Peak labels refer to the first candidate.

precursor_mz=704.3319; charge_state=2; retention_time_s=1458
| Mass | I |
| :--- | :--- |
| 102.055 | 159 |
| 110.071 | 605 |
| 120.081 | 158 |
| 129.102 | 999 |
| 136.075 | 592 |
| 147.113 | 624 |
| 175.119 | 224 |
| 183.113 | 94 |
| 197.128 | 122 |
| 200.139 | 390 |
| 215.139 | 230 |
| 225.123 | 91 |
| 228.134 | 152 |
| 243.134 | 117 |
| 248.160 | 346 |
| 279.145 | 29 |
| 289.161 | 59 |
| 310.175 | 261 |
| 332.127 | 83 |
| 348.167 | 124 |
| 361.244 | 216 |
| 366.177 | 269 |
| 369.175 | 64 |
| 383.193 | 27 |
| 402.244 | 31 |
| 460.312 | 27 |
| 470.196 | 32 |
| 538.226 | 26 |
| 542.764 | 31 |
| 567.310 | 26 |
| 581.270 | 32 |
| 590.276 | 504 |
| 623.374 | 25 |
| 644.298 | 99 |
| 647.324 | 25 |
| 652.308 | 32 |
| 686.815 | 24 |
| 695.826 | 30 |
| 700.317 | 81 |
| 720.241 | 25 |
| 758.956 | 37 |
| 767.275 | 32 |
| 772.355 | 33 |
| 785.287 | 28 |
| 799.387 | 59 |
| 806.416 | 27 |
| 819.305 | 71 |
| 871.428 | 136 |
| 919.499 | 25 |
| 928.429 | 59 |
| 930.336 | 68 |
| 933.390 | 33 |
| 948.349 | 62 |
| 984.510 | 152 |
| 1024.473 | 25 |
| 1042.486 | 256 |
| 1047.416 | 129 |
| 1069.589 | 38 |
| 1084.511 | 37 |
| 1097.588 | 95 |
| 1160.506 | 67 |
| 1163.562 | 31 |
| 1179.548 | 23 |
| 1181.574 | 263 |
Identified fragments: 110.071: imm. H | 129.102: y1-H2O | 136.075: imm. Y | 147.113: y1 | 197.128: internal-LT-H2O | 215.139: internal-LT | 248.160: y2 | 348.167: b3-H2O | 361.244: y3 | 366.177: b3 | 460.312: y4 | 538.226: b5 | 581.270: y10-H2O++ | 590.276: y10++ | 623.374: y5 | 767.275: b7-H2O | 785.287: b7 | 930.336: b8-H2O | 948.349: b8 | 1024.473: y9-H2O | 1042.486: y9 | 1047.416: b9 | 1160.506: b10 | 1179.548: y10
Possible sequences: {"DIHGDC(+57.02)SYVLTK": "99%"}
Modifications: carbamidomethylation on C6 | Chemical formula: C60H94N16O21S | Monoisotopic mass: 1406.6500 Da | Matched intensity: 61% | Bond coverage: 8 of 11 | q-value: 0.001 | Order not shown by the fragments: D1-I2, G4-D5, C6-S7

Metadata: The sample analysed here came from Capra hircus. Experimental condition: material: rumen fluid. The sample was digested using trypsin. Spectra from Q Exactive HF.